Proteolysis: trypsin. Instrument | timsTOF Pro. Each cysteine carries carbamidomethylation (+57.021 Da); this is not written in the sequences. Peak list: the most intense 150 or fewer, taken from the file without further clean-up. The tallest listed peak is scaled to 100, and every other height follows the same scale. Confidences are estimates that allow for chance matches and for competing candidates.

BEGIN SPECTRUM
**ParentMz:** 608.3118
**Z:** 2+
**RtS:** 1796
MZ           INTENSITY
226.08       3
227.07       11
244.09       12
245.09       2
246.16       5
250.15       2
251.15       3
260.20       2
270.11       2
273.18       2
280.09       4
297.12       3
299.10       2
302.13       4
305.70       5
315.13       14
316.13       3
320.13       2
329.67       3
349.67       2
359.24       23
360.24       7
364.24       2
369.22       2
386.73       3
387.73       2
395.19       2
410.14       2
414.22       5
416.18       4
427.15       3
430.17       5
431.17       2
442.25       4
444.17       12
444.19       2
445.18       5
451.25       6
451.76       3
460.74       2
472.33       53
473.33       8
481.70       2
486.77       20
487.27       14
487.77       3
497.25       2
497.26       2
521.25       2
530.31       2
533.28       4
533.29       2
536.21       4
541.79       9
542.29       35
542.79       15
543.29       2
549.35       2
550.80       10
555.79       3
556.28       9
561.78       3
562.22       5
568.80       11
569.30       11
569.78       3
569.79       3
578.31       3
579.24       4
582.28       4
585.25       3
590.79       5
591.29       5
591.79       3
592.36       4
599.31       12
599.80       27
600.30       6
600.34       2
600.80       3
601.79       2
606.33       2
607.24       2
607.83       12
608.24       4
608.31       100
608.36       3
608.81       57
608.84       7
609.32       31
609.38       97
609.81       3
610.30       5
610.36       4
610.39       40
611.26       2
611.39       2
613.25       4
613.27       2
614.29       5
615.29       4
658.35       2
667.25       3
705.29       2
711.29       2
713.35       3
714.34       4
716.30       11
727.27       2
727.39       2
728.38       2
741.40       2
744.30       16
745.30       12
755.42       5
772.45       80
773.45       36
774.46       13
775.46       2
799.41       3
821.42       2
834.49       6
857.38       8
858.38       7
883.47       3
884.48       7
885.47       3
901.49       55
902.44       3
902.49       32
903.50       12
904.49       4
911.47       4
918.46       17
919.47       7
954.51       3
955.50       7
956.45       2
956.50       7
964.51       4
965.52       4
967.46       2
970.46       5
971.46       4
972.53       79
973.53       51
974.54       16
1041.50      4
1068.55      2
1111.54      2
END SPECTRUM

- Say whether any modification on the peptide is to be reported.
  No, none to report.

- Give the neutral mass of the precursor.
  1214.609 Da; that is (m/z − 1.00728) times 2.

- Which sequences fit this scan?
  DQAEYHILAR
Conf.: 0.99

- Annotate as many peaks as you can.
  b2-18 226.08 | b2-17 227.07 | b2 244.09 | y2 246.16 | b3-18 297.12 | b3 315.13 | b3 iso1 316.13 | y3 359.24 | y3 iso1 360.24 | y6^2+ 386.73 | internal-YHI 414.22 | a4 416.18 | b4-17 427.15 | internal-EYH 430.17 | internal-EYH iso1 431.17 | y7-18^2+ 442.25 | b4 444.17 | b4 iso1 445.18 | y7^2+ 451.25 | y7^2+ iso1 451.76 | y4 472.33 | y4 iso1 473.33 | y8^2+ 486.77 | y8^2+ iso1 487.27 | y8^2+ iso2 487.77 | b9^2+ 521.25 | y9-18^2+ 541.79 | y9-17^2+ 542.29 | y9-17^2+ iso1 542.79 | y9-17^2+ iso2 543.29 | y9^2+ 550.80 | y5-17 592.36 | prec-18^2+ 599.31 | prec-17^2+ 599.80 | prec-17^2+ iso1 600.30 | prec-17^2+ iso2 600.80 | prec^2+ 608.31 | prec^2+ iso1 608.81 | a6 716.30 | b6-17 727.27 | b6 744.30 | b6 iso1 745.30 | y6-17 755.42 | y6 772.45 | y6 iso1 773.45 | y6 iso2 774.46 | y6 iso3 775.46 | b7 857.38 | b7 iso1 858.38 | y7-18 883.47 | y7 901.49 | y7 iso1 902.49 | y7 iso2 903.50 | y8-18 954.51 | y8-17 955.50 | y8-17 iso1 956.50 | b8 970.46 | b8 iso1 971.46 | y8 972.53 | y8 iso1 973.53 | y8 iso2 974.54 | b9 1041.50

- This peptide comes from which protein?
  Proteasome assembly chaperone 3 (EDS130_LOCUS11100, A0A814XYA8, Adineta ricciae), residues 70 to 79; number of other genes with the same peptide: 5.

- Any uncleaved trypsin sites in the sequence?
  None were missed.

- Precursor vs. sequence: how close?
  The calculated m/z equals 608.3095; accordingly, the error equals +3.8 ppm.